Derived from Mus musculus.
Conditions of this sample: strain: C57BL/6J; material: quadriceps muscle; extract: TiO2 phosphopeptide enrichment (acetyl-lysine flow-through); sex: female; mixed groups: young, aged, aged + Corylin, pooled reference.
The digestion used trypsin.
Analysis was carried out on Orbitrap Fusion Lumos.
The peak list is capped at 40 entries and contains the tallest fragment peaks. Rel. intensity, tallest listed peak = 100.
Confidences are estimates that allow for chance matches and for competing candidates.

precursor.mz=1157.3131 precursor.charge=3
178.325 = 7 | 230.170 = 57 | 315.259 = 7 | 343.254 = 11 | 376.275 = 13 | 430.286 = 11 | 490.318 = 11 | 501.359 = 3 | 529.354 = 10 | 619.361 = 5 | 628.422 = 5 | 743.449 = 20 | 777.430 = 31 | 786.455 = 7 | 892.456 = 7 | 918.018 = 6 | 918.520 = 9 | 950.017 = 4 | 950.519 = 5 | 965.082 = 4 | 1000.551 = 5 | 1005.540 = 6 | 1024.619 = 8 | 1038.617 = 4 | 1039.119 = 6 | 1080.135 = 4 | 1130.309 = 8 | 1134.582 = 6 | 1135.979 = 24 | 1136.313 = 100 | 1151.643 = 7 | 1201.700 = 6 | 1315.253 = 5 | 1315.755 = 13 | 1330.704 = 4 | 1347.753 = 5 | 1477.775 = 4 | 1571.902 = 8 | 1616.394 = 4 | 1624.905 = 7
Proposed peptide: [+229.1629]-LSVVDQEK[+229.1629]VDK[+229.1629]FM[+15.9949]IELDGTENK[+229.1629] (0.99)
Modified residues: a TMT 6/10/11-plex tag on the N-terminus, a TMT 6/10/11-plex tag on K8, a TMT 6/10/11-plex tag on K11, oxidation on M13 and a TMT 6/10/11-plex tag on K22
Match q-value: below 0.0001
Observed mass: 3468.917 Da
Labelled peaks:
376.275	y1
490.318	y2
619.361	y3
777.430	y5
892.456	y6
1005.540	y7
1134.582	y8
950.017	y12++
343.254	b1
430.286	b2
529.354	b3
628.422	b4
743.449	b5
1000.551	b7
1571.902	b10
786.455	b10++
965.082	b11++
1038.617	b12++
1330.704	y10-CH4SO
1477.775	y11-CH4SO
918.018	y12-CH4SO++
315.259	a1
501.359	a3
1135.979	precursor-CH4SO+++
1151.643	precursor-NH3+++
230.170	cleaved tag
918.520	y12-CH4SO++ isotope
950.519	y12++ isotope
1039.119	b12++ isotope